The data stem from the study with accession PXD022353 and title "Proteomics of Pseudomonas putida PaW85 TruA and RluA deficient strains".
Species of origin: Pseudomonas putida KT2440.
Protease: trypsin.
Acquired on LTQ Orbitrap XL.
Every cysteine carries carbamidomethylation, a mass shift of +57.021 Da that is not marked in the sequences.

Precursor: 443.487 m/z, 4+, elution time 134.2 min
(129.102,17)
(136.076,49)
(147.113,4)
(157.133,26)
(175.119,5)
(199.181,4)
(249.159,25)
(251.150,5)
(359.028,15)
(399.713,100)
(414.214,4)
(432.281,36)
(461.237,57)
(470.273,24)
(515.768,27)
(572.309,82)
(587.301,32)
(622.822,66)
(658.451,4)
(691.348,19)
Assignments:
  136.08 immonium Y
  175.12 y1
  249.16 a2
  251.15 internal LH
  399.71 y7++
  414.21 internal YLH
  461.24 y12+++
  470.27 y4
  515.77 b9++
  587.30 y10++
  622.82 y11++
  691.35 y12++
Ranking: {"IYLHAFLDGRDTPPR": "99%"}
Elemental formula: C81H123N23O22
Calculated monoisotopic mass: 1769.9213 Da
Share of listed intensity explained: 69%
Backbone bonds with an ion: 7 of 14
Source protein: 2,3-bisphosphoglycerate-independent phosphoglycerate mutase (gpmI, Q88CX4)
Protein positions: 146-160
Measured neutral mass: 1769.919 Da
Stretches of unproven order: I1-L3, F6-D8, R10-D11, T12-P14